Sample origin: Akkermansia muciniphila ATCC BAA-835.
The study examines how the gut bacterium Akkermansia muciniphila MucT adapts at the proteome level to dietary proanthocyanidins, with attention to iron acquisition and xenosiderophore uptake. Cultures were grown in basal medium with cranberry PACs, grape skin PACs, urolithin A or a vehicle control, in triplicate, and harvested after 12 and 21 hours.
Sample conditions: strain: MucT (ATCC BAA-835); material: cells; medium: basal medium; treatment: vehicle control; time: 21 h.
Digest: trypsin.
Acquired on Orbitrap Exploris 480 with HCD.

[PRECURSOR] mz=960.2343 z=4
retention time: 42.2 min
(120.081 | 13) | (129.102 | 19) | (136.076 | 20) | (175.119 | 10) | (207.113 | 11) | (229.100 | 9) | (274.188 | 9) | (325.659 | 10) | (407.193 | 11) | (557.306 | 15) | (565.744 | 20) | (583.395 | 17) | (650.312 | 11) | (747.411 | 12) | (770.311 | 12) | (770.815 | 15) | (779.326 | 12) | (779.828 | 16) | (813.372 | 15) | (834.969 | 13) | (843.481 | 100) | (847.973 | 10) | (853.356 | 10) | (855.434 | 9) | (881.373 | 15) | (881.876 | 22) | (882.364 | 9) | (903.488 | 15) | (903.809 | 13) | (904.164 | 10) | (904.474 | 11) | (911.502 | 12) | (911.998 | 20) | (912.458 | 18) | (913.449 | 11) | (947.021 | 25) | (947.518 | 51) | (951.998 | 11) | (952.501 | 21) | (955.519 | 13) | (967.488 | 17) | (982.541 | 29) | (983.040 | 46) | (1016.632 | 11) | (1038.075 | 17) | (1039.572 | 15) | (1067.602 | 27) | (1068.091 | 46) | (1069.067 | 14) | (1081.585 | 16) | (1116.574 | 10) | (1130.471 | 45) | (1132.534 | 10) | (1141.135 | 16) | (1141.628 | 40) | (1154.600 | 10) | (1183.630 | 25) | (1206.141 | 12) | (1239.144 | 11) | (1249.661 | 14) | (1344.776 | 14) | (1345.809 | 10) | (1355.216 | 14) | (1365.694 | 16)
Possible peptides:
1) RGHGGNAYVCDPNSEFGLAAQQALEEAFGHKPVLVR 90%
Elemental formula: C168H257N51O51S
Explained intensity: 47%
Residues the ladder does not order: R1-A7, V9-D11, P12-E15, Q21-K31, P32-L34
Fragment annotation: 120.081 is immonium F | 136.076 is immonium Y | 175.119 is y1+ | 274.188 is y2+ | 325.659 is b7++ | 407.193 is b8++ | 565.744 is b11++ | 583.395 is y5+ | 650.312 is b7+ | 770.815 is b15-NH3++ | 779.326 is b15++ | 779.828 is b15++ M+1 | 813.372 is b8+ | 881.373 is b17++ | 881.876 is b17++ M+1 | 903.488 is y25+++ | 911.502 is y16++ | 911.998 is y16++ M+1 | 947.021 is y17++ | 947.518 is y17++ M+1 | 982.541 is y18++ | 983.040 is y18++ M+1 | 1067.602 is y20++ | 1130.471 is b11+ | 1141.135 is y21++ | 1141.628 is y21++ M+1